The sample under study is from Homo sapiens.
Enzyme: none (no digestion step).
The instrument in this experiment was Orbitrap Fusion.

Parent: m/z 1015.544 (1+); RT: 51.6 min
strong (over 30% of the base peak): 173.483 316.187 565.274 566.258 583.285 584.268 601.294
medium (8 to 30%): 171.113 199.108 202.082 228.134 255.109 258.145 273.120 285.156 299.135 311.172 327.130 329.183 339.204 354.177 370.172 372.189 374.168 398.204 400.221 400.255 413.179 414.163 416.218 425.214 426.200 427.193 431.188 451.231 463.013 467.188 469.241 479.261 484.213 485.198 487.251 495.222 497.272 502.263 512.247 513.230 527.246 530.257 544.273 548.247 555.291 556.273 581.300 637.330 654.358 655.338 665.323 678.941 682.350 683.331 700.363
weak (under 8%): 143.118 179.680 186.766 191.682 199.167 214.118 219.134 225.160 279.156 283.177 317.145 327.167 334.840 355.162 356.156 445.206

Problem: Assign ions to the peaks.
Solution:
219.134  y2 +TV
316.187  y3 +P
171.113  b2 +AV
285.156  b3 +N
372.189  b4 +S
544.273  b6 +AT
601.294  b7 +G
700.363  b8 +V
425.214  b5-H2O
426.200  b5-NH3
527.246  b6-NH3
583.285  b7-H2O
584.268  b7-NH3
682.350  b8-H2O
683.331  b8-NH3
143.118  a2
255.109  NSA-H2O internal
258.145  TGV internal
273.120  NSA internal
317.145  SATG internal
329.183  ATGV internal
374.168  NSAT internal

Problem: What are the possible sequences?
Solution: AVNSATGVPTV 99%